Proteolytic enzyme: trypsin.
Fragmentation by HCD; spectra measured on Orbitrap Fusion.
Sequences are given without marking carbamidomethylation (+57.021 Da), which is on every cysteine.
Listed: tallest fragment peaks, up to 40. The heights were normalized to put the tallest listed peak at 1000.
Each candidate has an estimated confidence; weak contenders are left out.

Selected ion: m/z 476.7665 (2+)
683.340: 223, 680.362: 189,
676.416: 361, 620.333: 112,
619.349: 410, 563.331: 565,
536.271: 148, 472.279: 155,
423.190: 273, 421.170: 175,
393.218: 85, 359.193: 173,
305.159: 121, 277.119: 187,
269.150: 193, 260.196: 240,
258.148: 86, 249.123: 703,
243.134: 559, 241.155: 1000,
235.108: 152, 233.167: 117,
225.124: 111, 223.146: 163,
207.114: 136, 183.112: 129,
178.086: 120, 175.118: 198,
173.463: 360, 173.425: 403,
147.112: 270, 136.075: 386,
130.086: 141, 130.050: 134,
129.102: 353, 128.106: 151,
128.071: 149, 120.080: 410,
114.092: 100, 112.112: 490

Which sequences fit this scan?
EFLRM[Oxidation]IK (0.95)

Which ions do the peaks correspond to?
ion	m/z
imm F	120.080
y1-H2O	129.102
y1-NH3	130.086
y1	147.112
a2	249.123
y2	260.196
b2	277.119
y4	563.331
y5	676.416

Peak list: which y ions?
y1, y2, y4 and y5.

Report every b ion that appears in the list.
b2.